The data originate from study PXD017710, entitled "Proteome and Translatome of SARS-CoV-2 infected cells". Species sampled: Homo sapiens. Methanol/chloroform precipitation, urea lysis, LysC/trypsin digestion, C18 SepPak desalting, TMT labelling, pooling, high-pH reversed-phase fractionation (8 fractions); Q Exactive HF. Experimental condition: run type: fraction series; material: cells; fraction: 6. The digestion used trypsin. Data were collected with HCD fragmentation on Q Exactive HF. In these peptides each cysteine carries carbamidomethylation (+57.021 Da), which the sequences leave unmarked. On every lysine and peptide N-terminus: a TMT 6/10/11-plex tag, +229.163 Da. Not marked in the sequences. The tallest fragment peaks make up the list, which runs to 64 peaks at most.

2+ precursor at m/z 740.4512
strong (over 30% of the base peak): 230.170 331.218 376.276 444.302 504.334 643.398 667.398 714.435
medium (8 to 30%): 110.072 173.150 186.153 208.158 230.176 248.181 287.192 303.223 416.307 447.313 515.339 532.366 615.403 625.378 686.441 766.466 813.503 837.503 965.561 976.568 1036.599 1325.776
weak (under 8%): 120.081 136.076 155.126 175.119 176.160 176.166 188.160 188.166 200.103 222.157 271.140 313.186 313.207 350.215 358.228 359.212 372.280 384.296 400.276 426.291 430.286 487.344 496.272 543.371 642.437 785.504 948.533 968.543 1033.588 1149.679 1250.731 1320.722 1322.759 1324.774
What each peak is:
376.276 y1 +K
447.313 y2 +A
504.334 y3 +G
667.398 y4 +Y
766.466 y5 +V
837.503 y6 +A
965.561 y7 +Q
1036.599 y8 +A
1149.679 y9 +I
331.218 b1 +T
444.302 b2 +I
515.339 b3 +A
643.398 b4 +Q
714.435 b5 +A
813.503 b6 +V
976.568 b7 +Y
1033.588 b8 +G
430.286 y2-NH3
948.533 y7-NH3
426.291 b2-H2O
303.223 a1
416.307 a2
487.344 a3
615.403 a4
686.441 a5
785.504 a6
200.103 int. AQ
271.140 int. AQA
313.186 int. IAQ
136.076 Y immonium
230.170 intact tag
Best candidate: TIAQAVYGAK
Estimated probability: 0.99
PTMs: only the fixed ones | Formula: C62[13C]8H116N14[15N]2O18 | Bond coverage: 9 of 9 | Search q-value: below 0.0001 | From protein: Monofunctional C1-tetrahydrofolate synthase, mitochondrial (MTHFD1L, Q6UB35) | Measured neutral mass: 1478.888 Da | Residues the ladder does not order: none